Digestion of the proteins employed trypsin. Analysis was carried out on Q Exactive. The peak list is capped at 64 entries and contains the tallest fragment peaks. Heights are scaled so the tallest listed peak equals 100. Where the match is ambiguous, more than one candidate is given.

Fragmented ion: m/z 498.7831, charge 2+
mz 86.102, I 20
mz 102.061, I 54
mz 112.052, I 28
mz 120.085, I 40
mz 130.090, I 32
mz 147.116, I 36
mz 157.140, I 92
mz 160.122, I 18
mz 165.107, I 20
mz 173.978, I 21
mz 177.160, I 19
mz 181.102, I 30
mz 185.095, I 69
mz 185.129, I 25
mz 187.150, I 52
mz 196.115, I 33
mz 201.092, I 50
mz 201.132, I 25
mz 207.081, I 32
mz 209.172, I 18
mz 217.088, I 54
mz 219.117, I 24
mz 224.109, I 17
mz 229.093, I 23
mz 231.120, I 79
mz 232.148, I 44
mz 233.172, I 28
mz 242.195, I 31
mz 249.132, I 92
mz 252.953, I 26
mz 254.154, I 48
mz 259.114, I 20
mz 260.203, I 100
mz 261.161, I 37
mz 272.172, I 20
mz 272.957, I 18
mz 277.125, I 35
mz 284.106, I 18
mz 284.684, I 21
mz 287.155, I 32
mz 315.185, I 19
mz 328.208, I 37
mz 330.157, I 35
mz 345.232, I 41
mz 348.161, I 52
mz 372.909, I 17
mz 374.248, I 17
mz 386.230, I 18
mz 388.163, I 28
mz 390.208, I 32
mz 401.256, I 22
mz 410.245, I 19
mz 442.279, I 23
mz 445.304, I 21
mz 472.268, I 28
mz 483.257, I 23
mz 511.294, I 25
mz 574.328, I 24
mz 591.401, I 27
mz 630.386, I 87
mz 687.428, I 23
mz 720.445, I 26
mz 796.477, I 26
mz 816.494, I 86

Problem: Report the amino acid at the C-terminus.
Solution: It is lysine (K).

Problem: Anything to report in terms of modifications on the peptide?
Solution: No.

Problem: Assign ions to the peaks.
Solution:
147.116 y1 +K
260.203 y2 +L
591.401 y5 +AFL
720.445 y6 +E
277.125 b2 +EF
130.090 y1-NH3
242.195 y2-H2O
259.114 b2-H2O
388.163 b3-H2O
249.132 a2
120.085 imm F

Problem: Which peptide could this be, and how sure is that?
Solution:
  EFEAFLLK	very strong